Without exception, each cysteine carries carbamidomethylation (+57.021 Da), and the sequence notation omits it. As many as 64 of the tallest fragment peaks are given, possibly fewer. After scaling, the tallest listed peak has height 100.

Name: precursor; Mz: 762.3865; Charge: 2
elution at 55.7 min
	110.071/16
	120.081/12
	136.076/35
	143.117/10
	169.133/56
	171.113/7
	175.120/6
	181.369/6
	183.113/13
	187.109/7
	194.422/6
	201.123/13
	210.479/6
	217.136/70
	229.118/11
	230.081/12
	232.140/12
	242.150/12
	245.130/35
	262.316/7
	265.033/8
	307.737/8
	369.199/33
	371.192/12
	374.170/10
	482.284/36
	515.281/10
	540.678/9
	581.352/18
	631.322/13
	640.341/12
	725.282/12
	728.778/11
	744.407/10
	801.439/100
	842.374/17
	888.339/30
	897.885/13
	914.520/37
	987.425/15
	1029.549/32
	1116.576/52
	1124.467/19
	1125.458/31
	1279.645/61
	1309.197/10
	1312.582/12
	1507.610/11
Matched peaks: 175.120 y1+; 232.140 y2+; 369.199 y3+; 482.284 y4+; 581.352 y5+; 744.407 y6+; 801.439 y7+; 914.520 y8+; 1029.549 y9+; 515.281 y9++; 1116.576 y10+; 1279.645 y11+; 245.130 b2+; 631.322 y11-H2O++; 217.136 a2+; 143.117 internal-LG-CO; 171.113 internal-LG; 201.123 internal-DL-CO; 229.118 internal-DL; 110.071 Imm-H; 136.076 Imm-Y
Assignment: LMYSDLGYVIHGR
Confidence: 0.99
Alternative assignments: nothing close
PTMs: none | Elemental formula: C69H106N18O19S | Intensity explained: 62% | Backbone bonds with an ion: 11 of 12 | Residues whose order the peaks leave open: L1-M2

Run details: Species: Homo sapiens. The fragments were produced by HCD.